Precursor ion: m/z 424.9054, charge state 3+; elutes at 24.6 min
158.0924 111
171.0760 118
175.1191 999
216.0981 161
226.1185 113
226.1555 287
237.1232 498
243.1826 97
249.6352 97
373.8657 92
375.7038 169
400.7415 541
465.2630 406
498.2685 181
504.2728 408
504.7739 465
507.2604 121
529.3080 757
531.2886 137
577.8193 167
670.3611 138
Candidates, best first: {"TNKEIREINR": 0.99}
Chemical formula: C52H93N19O18
Calculated mass: 1271.6946 Da
Mass error: -0.2 ppm
Intensity explained: 65%
Bonds covered: 5 of 9
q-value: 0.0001
Order taken from the database: T1-N2, I5-R6, E7-N9
Fragment matches:
  158.0924 y1-17
  175.1191 y1
  216.0981 b2
  237.1232 b4^2
  400.7415 y6^2
  465.2630 y7^2
  529.3080 y8^2
  531.2886 y4
  577.8193 y9-17^2
  670.3611 y5-17

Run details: Species: Equus caballus. Proteins were proteolysed with trypsin. Note that fragmentation was by HCD.